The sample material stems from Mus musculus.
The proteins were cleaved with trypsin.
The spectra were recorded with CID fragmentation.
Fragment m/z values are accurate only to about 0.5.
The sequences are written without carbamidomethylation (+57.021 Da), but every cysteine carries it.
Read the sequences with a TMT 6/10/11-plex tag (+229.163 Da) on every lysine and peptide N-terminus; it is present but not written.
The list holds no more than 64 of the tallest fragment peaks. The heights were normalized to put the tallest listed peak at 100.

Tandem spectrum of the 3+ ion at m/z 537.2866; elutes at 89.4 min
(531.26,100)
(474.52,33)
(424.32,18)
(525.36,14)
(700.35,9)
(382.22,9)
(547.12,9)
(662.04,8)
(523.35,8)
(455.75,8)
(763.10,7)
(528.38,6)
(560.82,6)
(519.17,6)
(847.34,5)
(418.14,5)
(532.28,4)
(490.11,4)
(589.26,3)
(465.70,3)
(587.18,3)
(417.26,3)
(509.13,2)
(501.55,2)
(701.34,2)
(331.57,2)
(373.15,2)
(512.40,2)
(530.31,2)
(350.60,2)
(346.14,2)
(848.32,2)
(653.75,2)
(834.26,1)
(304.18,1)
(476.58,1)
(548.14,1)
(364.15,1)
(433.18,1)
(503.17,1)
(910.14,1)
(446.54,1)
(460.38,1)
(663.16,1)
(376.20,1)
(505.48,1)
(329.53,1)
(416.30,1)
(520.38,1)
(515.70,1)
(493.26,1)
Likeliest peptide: IIMLFTDGGEER [high]
PTMs: only the fixed ones
Monoisotopic mass: 1608.8384 Da
Backbone bonds with an ion: 7 of 11
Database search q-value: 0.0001
Protein's organism: Mus musculus
Stretches of unproven order: I1-M3, E10-R12
Annotation:
382.22 y7++
424.32 b5++
455.75 y8++
465.70 b6-H2O++
474.52 b6++
490.11 y4
523.35 b7-H2O++
531.26 precursor-H2O+++
547.12 y5
548.14 y5 iso1
560.82 b8++
587.18 b3
589.26 b9++
662.04 y6
663.16 y6 iso1
700.35 b4
701.34 b4 iso1
763.10 y7
847.34 b5
848.32 b5 iso1